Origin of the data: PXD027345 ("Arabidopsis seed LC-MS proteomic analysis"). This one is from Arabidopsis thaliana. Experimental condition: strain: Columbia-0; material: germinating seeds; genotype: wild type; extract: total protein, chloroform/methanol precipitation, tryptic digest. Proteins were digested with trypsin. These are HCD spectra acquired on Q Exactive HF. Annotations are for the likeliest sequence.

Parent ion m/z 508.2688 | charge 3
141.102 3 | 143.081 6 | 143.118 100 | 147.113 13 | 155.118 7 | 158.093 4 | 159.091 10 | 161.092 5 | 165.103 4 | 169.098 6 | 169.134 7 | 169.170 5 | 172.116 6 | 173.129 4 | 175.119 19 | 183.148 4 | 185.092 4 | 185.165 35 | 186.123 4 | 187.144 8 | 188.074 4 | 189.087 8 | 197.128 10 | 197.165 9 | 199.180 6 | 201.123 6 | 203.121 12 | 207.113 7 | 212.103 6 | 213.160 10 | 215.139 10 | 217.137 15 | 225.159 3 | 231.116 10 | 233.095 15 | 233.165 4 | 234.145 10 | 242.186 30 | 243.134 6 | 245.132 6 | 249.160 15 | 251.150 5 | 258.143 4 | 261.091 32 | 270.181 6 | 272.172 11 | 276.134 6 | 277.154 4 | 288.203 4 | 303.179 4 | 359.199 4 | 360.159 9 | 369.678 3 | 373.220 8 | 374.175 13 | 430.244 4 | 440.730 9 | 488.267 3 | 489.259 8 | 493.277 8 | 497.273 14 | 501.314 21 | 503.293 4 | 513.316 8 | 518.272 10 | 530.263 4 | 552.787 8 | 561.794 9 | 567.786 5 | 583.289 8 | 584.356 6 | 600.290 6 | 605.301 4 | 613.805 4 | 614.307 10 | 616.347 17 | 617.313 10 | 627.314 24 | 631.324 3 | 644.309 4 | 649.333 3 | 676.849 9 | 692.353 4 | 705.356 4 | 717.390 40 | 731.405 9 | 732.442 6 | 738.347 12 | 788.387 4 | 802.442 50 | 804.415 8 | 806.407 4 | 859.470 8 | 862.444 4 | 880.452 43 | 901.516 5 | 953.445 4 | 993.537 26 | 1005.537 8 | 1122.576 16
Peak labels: y1 +R (175.119), y2 +P (272.172), y3 +T (373.220), y4 +K (501.314), y5 +D (616.347), y6 +T (717.390), y6 2+ (359.199), y7 +Y (880.452), y7 2+ (440.730), y8 +L (993.537), y8 2+ (497.273), y9 +E (1122.576), y9 2+ (561.794), y10 2+ +M (627.314), y11 2+ +V (676.849), b2 +(+57.02)-IV (270.181), b4 +ME (530.263), b6 +LY (806.407), y1-NH3 (158.093), y7-H2O (862.444), y8-H2O 2+ (488.267), y9-H2O 2+ (552.787), b10-H2O 2+ (617.313), a1 (143.118), a2 (242.186), internal VM-CO (203.121), internal EL-CO (215.139), internal VM (231.116), internal ME-CO (233.095), internal EL (243.134), internal LY-CO (249.160), internal ME (261.091), internal LY (277.154), internal VME (360.159), internal MEL (374.175)
Matches:
  (+57.02)-IVMELYTDKTPR - likely
Measured neutral mass: 1521.785 Da